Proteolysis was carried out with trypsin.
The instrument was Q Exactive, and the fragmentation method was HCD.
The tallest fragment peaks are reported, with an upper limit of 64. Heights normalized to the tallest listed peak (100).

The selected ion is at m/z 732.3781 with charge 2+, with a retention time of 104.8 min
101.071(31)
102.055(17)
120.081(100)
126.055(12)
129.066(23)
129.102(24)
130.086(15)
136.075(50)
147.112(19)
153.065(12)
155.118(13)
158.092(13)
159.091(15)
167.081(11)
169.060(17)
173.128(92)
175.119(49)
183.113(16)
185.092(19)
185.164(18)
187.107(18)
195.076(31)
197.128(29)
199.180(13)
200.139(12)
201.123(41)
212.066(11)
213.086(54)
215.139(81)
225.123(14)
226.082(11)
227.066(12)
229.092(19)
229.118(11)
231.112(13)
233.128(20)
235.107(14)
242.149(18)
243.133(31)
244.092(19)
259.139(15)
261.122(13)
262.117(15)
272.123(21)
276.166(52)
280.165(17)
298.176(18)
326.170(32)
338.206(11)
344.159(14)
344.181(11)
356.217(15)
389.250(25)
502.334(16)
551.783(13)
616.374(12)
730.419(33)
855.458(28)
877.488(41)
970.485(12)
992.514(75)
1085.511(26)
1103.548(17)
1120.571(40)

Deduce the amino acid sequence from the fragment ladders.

A precursor at m/z 732.3781 with charge 2+ means a neutral mass of 1462.742 Da.

y series, read from the C-terminus, starting from water plus a proton (19.018):
y1 175.119: +156.101 = R
y2 276.166: +101.047 = T
y3 389.250: +113.084 = L/I
y4 502.334: +113.084 = L/I
y5 616.374: +114.040 = N
y6 730.419: +114.045 = N
y7 877.488: +147.069 = F
y8 992.514: +115.026 = D
y9 1120.571: +128.057 = Q
Whole peptide (MH+) minus the last y ion: 343.18 = a stretch that the mass alone does not identify

Partial sequence: [343.18 Da]QDFNNLLTR. Leu and Ile weigh the same, so both are written L.

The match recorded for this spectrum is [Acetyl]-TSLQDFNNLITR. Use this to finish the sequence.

Gap 343.18 -> [Acetyl]-TSL (343.174)
Its calculated mass is 1462.742 Da, and the precursor gives 1462.742.

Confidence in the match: 99%
Annotated peaks:
* 101.07 = Imm-Q
* 120.08 = Imm-F
* 158.09 = y1-NH3
* 175.12 = y1
* 213.09 = b2-H2O
* 259.14 = y2-NH3
* 276.17 = y2
* 326.17 = b3-H2O
* 344.18 = b3
* 389.25 = y3
* 502.33 = y4
* 551.78 = y9-H2O^2+
* 616.37 = y5
* 730.42 = y6
* 877.49 = y7
* 992.51 = y8
* 1103.55 = y9-NH3
* 1120.57 = y9
Apparently also in the isolation window: EILVGDVGQTVDDPYTTFVK, 3+, precursor 732.71. Ions: y1 147.11, b2 243.13, b3 356.22, y7 855.46, y8 970.49, y9 1085.51